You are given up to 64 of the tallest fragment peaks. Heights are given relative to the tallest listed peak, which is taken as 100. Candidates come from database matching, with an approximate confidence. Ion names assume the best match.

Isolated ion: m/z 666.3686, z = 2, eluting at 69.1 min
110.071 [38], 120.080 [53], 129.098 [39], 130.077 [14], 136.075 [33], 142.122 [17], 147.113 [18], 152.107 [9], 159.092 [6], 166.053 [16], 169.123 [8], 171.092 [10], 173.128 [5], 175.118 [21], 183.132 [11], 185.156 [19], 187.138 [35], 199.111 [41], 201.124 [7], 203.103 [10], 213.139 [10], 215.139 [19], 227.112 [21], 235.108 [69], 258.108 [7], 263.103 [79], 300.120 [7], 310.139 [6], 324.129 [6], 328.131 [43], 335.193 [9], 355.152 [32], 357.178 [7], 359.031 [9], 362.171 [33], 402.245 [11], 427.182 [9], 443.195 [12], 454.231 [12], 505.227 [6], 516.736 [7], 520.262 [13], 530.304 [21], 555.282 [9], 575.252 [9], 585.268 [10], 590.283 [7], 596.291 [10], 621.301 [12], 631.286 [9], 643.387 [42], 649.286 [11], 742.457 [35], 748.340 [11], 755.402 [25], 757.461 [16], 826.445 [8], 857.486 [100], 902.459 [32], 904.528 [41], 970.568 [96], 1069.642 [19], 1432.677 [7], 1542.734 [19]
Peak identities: [(175.118, "y1 +R"), (402.245, "y3 +QV"), (530.304, "y4 +Q"), (643.387, "y5 +L"), (742.457, "y6 +V"), (857.486, "y7 +D"), (970.568, "y8 +I"), (1069.642, "y9 +V"), (263.103, "b2 +DF"), (362.171, "b3 +V"), (590.283, "b5 +ID"), (235.108, "a2"), (120.080, "imm(F)")]
Hits: {"DFVIDVLQQVR": "99%"}
Mods: none
Molecular formula: C60H98N16O18
Matched intensity: 42%
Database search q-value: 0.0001

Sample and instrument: The digestion used trypsin.